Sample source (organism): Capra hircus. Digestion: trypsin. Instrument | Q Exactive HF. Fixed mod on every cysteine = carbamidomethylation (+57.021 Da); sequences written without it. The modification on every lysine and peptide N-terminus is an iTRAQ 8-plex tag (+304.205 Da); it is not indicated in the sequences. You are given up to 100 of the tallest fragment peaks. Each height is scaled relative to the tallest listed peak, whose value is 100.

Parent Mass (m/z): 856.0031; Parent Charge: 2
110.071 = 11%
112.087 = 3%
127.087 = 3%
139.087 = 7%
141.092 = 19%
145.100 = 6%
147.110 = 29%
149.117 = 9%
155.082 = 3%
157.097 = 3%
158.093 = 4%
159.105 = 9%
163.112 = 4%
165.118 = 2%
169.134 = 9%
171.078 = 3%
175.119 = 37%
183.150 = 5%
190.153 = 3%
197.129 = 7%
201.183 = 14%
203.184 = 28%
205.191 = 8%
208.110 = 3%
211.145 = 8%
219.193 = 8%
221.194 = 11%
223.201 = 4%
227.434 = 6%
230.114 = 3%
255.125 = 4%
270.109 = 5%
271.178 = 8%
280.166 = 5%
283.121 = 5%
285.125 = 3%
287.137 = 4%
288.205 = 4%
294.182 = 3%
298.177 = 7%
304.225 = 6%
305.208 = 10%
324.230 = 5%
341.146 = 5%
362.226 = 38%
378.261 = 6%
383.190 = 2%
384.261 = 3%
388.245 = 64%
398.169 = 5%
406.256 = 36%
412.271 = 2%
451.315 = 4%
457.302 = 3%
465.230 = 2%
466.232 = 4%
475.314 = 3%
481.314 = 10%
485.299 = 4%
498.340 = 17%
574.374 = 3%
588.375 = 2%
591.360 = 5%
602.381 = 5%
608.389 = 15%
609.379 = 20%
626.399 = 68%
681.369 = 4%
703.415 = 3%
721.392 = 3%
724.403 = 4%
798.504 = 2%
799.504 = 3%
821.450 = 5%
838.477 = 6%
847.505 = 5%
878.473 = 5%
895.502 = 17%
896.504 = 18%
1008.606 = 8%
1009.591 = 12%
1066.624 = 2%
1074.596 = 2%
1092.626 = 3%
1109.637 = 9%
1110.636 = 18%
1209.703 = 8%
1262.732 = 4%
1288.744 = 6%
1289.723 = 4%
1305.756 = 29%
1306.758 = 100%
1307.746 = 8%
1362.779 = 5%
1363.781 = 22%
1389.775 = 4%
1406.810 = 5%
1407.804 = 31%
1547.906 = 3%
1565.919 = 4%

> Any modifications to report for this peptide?
Nope.

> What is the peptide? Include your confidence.
TPVTLGPDQPLLR
Chance of being right: 99%

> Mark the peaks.
175.119	y1
288.205	y2
498.340	y4
626.399	y5
838.477	y7
895.502	y8
1109.637	y10
1305.756	y12
406.256	b1
602.381	b3
158.093	y1-17
271.178	y2-17
384.261	y3-17
481.314	y4-17
609.379	y5-17
724.403	y6-17
821.450	y7-17
878.473	y8-17
1288.744	y12-17
485.299	b2-18
798.504	b5-18
378.261	a1
475.314	a2
847.505	parent-17^2
270.109	int. GPD
280.166	int. PVT-18
298.177	int. PVT
324.230	int. PLL
341.146	int. PDQ
383.190	int. LGPD
398.169	int. GPDQ
112.087	immonium R-17
896.504	y8+i

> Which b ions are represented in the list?
b1 and b3.

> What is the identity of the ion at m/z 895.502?
The signal at m/z 895.502 is annotated y8: the last 8 residues (GPDQPLLR), charge 1+.